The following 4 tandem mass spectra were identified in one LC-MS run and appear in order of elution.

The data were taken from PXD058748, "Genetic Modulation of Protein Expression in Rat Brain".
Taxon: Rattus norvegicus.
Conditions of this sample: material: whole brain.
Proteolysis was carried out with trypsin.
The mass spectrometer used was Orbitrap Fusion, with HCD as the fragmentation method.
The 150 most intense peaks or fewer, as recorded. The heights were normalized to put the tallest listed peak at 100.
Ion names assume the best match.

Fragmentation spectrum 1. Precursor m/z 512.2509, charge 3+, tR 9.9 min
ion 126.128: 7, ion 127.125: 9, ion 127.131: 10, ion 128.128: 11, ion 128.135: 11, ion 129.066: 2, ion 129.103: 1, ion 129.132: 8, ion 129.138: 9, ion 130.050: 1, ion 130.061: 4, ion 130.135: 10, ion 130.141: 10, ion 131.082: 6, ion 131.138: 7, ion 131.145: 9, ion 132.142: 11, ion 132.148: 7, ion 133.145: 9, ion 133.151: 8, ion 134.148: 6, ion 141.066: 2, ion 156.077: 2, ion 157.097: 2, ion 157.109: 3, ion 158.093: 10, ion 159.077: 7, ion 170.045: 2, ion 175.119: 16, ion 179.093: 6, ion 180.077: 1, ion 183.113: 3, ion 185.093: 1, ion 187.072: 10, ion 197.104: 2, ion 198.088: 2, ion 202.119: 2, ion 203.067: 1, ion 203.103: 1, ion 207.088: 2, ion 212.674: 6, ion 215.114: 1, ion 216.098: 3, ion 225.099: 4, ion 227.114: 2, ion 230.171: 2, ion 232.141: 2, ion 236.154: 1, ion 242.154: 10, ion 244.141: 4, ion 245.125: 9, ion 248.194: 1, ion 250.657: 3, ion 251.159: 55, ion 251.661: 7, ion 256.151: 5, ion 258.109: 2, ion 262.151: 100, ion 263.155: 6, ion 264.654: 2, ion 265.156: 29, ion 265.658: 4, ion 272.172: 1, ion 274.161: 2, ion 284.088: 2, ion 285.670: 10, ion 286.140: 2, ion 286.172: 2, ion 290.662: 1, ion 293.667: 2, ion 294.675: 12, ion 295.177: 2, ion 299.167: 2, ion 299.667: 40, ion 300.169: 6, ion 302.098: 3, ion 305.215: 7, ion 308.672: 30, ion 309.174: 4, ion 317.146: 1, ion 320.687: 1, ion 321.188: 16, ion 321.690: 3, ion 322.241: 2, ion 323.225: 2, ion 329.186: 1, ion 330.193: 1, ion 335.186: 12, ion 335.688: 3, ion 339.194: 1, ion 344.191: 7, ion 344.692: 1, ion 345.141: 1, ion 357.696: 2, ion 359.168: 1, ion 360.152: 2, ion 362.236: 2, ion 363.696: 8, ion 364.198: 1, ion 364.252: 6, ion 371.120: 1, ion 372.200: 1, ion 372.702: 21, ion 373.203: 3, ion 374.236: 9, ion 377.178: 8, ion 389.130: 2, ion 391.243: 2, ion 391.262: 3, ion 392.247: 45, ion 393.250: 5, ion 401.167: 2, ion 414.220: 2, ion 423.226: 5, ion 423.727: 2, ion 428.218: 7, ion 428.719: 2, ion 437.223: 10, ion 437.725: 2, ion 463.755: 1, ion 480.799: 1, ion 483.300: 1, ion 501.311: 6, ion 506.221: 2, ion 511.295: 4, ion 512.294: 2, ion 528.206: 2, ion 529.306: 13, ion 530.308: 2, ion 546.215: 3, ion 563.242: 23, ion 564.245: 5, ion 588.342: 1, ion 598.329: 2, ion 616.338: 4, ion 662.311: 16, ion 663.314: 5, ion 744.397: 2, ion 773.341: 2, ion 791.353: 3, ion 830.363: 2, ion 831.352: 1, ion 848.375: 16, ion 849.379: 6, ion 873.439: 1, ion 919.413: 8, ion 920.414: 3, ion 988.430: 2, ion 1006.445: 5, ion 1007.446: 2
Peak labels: 262.151 = y2, 392.247 = b1, 299.667 = b3-H2O++, 308.672 = b3++, 265.156 = b2++, 563.242 = y5, 372.702 = b5++, 848.375 = y8, 662.311 = y6, 175.119 = y1, 529.306 = b2, 335.186 = b4-H2O++, 128.135 = reporter, 132.142 = reporter, 128.128 = reporter, 127.131 = reporter, 130.141 = reporter, 437.223 = b6++, 187.072 = internal GE, 158.093 = y1-NH3, 130.135 = reporter, 131.145 = reporter, 127.125 = reporter, 129.138 = reporter, 245.125 = y2-NH3, 133.145 = reporter, 129.132 = reporter, 133.151 = reporter, 363.696 = b5-H2O++, 919.413 = y9, 377.178 = y3, 132.148 = reporter, 131.138 = reporter, 344.191 = b4++, 428.218 = b6-H2O++, 305.215 = tag ion, 126.128 = reporter, 159.077 = internal SA, 501.311 = a2, 364.252 = a1, 134.148 = reporter, 849.379 = y8 isotope, 131.082 = internal SA-CO, 263.155 = y2 isotope, 300.169 = b3-H2O++ isotope, 256.151 = b2-H2O++, 1006.445 = y10, 393.250 = b1 isotope, 663.314 = y6 isotope, 564.245 = y5 isotope, 265.658 = b2++ isotope, 244.141 = y2-H2O, 225.099 = internal HS, 309.174 = b3++ isotope, 616.338 = b3, 373.203 = b5++ isotope, 791.353 = y7, 302.098 = internal GED, 920.414 = y9 isotope, 546.215 = y5-NH3, 216.098 = internal SAG, 157.109 = y1-H2O, 335.688 = b4-H2O++ isotope, 258.109 = internal AGE, 360.152 = y3-NH3, 530.308 = b2 isotope, 437.725 = b6++ isotope, 129.066 = internal AG, 286.140 = internal GEV, 506.221 = y4, 1007.446 = y10 isotope, 141.066 = internal SA-H2O, 157.097 = internal VG, 207.088 = internal HS-H2O, 198.088 = internal SAG-H2O, 598.329 = b3-H2O, 744.397 = b5, 428.719 = b6-H2O++ isotope, 284.088 = internal GED-H2O, 988.430 = y10-H2O, 401.167 = internal VGED, 197.104 = internal HS-CO, 830.363 = y8-H2O, 773.341 = y7-H2O, 389.130 = internal GEDS, 345.141 = internal SAGE, 129.103 = internal VG-CO, 873.439 = b6, 203.067 = internal DS, 344.692 = b4++ isotope, 831.352 = y8-NH3, 359.168 = y3-H2O, 588.342 = a3, 364.198 = b5-H2O++ isotope
Ranked matches: {"(+304.21)-SHSAGEVGEDSR": "99%"}
Precursor error: -2.3 ppm
Observed mass: 1533.731 Da

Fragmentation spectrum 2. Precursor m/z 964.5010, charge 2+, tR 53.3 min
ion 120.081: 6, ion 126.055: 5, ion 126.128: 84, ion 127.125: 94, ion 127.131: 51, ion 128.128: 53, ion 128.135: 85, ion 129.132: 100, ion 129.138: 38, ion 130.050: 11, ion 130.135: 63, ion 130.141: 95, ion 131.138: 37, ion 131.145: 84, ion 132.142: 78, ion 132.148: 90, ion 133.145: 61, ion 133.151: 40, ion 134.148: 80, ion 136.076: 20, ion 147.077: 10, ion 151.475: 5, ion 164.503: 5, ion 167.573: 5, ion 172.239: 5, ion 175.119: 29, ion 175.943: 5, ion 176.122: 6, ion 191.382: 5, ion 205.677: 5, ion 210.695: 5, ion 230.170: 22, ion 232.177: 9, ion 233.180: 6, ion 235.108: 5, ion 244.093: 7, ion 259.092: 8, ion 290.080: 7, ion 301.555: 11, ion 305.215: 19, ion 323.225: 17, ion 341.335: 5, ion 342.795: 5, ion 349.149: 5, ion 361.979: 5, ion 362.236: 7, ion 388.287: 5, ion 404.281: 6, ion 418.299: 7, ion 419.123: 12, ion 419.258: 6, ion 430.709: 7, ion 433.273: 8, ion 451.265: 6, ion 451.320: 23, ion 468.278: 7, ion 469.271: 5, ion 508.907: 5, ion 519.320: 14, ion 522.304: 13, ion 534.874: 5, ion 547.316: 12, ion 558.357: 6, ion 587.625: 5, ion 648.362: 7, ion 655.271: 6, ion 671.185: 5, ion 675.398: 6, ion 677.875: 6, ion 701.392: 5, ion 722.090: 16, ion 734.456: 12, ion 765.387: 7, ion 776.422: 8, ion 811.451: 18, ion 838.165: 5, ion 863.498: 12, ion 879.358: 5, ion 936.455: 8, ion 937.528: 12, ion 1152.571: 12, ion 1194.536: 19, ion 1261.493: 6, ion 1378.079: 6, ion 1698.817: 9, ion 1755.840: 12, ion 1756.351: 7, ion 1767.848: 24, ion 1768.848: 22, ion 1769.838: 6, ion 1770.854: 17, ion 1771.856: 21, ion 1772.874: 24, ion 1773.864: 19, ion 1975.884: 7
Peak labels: 129.132 = reporter, 130.141 = reporter, 127.125 = reporter, 132.148 = reporter, 128.135 = reporter, 126.128 = reporter, 131.145 = reporter, 134.148 = reporter, 132.142 = reporter, 130.135 = reporter, 133.145 = reporter, 128.128 = reporter, 127.131 = reporter, 133.151 = reporter, 129.138 = reporter, 131.138 = reporter, 175.119 = y1, 136.076 = immonium Y, 1194.536 = b8, 305.215 = tag ion, 519.320 = a3, 522.304 = y4, 547.316 = b3, 419.123 = internal C(+57.02)EE, 734.456 = y6, 863.498 = y7, 1152.571 = y9, 776.422 = b5, 936.455 = b6, 362.236 = b1, 648.362 = b4, 176.122 = y1 isotope, 419.258 = b2, 451.265 = y3
Ranked matches: {"(+304.21)-GGQTQC(+57.02)EELVAYLR": "99%"}
Precursor error: +4.2 ppm
Observed mass: 1926.987 Da

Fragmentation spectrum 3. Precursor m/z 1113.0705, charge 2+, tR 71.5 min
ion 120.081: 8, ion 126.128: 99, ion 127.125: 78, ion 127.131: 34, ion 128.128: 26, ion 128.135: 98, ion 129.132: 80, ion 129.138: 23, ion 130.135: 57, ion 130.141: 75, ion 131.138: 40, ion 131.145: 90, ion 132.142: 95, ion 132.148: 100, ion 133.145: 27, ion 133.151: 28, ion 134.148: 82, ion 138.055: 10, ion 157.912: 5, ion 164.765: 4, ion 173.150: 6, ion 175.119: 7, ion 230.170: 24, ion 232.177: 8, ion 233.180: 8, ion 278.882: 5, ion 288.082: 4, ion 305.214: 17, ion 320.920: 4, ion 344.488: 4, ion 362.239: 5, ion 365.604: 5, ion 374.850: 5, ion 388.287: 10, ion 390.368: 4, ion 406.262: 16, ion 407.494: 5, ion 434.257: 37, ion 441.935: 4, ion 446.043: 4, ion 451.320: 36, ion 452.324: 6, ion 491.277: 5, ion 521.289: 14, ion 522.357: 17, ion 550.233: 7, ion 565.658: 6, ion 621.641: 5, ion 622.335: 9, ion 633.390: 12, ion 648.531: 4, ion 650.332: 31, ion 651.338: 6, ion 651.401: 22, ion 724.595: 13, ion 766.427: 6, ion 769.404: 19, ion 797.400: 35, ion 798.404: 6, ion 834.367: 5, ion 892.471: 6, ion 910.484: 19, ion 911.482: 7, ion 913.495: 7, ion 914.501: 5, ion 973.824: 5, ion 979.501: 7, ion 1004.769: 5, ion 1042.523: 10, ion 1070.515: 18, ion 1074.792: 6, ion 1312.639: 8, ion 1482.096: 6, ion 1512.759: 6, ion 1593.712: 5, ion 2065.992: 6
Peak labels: 132.148 = reporter, 126.128 = reporter, 128.135 = reporter, 132.142 = reporter, 131.145 = reporter, 134.148 = reporter, 129.132 = reporter, 127.125 = reporter, 130.141 = reporter, 130.135 = reporter, 131.138 = reporter, 434.257 = b1, 451.320 = y1, 797.400 = b4, 127.131 = reporter, 650.332 = b3, 133.151 = reporter, 133.145 = reporter, 128.128 = reporter, 129.138 = reporter, 651.401 = y3, 910.484 = b5, 769.404 = a4, 1070.515 = b6, 305.214 = tag ion, 522.357 = y2, 406.262 = a1, 521.289 = b2, 633.390 = y3-H2O, 1042.523 = a6, 622.335 = a3, 120.081 = immonium F, 1312.639 = b8, 550.233 = internal EFLC(+57.02), 913.495 = y5, 911.482 = b5 isotope, 798.404 = b4 isotope, 651.338 = b3 isotope, 452.324 = y1 isotope, 892.471 = b5-H2O, 766.427 = y4, 914.501 = y5 isotope
Ranked matches: {"(+304.21)-ESEFLC(+57.02)LEFDEAK(+304.21)": "99%"}
Precursor error: +2.1 ppm
Observed mass: 2224.126 Da

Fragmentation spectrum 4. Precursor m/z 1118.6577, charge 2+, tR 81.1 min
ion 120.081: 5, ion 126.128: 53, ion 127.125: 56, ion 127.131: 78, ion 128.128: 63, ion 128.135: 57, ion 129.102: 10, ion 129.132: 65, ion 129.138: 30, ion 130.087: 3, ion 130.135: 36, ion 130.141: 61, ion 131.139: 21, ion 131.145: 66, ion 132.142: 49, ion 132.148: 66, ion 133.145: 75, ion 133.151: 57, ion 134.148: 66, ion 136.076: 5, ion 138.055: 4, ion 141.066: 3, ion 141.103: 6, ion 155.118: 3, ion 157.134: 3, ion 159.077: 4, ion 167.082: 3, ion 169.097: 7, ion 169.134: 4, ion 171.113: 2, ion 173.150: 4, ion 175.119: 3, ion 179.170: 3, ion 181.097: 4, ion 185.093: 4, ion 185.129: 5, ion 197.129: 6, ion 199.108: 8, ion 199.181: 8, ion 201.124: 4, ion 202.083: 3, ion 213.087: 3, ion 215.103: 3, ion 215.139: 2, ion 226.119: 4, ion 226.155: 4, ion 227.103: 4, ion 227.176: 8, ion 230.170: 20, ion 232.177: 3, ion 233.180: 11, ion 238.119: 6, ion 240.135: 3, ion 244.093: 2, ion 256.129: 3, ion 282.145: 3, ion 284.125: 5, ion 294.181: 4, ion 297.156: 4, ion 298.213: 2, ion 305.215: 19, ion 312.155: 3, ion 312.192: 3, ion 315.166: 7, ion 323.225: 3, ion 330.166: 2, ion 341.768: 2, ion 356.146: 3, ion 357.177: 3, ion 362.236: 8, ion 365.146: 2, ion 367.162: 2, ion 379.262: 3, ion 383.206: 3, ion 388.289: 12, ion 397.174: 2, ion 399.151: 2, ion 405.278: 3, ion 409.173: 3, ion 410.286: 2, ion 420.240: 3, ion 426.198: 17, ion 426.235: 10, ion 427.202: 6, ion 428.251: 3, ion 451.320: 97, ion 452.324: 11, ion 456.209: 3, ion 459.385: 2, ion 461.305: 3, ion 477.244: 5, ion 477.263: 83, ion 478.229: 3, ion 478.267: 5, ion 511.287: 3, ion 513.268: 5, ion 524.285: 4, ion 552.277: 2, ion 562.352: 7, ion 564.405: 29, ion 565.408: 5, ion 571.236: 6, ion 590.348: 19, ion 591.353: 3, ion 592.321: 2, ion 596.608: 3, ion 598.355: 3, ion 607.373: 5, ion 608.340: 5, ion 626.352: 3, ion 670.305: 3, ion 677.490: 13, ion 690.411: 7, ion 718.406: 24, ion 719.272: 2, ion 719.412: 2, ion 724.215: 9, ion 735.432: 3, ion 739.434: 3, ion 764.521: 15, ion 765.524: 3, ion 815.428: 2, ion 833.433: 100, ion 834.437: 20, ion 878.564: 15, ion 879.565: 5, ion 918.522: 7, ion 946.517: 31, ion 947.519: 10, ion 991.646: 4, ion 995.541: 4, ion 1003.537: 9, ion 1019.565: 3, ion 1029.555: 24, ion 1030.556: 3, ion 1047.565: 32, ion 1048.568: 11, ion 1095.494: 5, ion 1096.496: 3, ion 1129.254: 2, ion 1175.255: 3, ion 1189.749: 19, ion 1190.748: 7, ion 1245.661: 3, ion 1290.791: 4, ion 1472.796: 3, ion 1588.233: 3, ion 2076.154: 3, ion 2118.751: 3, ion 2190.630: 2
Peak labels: 833.433 = b5, 451.320 = y1, 477.263 = b2, 127.131 = reporter, 133.145 = reporter, 134.148 = reporter, 132.148 = reporter, 131.145 = reporter, 129.132 = reporter, 128.128 = reporter, 130.141 = reporter, 128.135 = reporter, 133.151 = reporter, 127.125 = reporter, 126.128 = reporter, 132.142 = reporter, 130.135 = reporter, 1047.565 = b7, 946.517 = b6, 129.138 = reporter, 564.405 = y2, 1029.555 = b7-H2O, 718.406 = b4, 131.139 = reporter, 834.437 = b5 isotope, 305.215 = tag ion, 1189.749 = y8, 590.348 = b3, 878.564 = y5, 764.521 = y4, 677.490 = y3, 1048.568 = b7 isotope, 452.324 = y1 isotope, 426.235 = internal PTIN, 947.519 = b6 isotope, 227.176 = internal LI, 199.181 = internal LI-CO, 199.108 = internal TP, 362.236 = b1, 315.166 = internal INS, 918.522 = a6, 562.352 = a3, 1190.748 = y8 isotope, 690.411 = a4, 197.129 = internal LT-H2O, 478.267 = b2 isotope, 565.408 = y2 isotope, 513.268 = internal PTINS, 879.565 = y5 isotope, 181.097 = internal TP-H2O, 294.181 = internal LTP-H2O, 991.646 = y6, 201.124 = internal SL, 1290.791 = y9, 297.156 = internal INS-H2O, 312.192 = internal LTP, 1019.565 = a7, 357.177 = internal DLQ, 1030.556 = b7-H2O isotope, 591.353 = b3 isotope, 1472.796 = b11, 312.155 = internal DLT-H2O, 428.251 = internal INSL, 1245.661 = b9, 765.524 = y4 isotope, 202.083 = internal NS, 626.352 = internal PTINSL, 719.412 = b4 isotope, 244.093 = internal QD, 215.139 = internal LT, 815.428 = b5-H2O, 330.166 = internal DLT, 171.113 = internal TP-CO
Ranked matches: {"(+304.21)-GDLQDLTPTINSLIK(+304.21)": "99%"}
Precursor error: +1.7 ppm
Observed mass: 2235.301 Da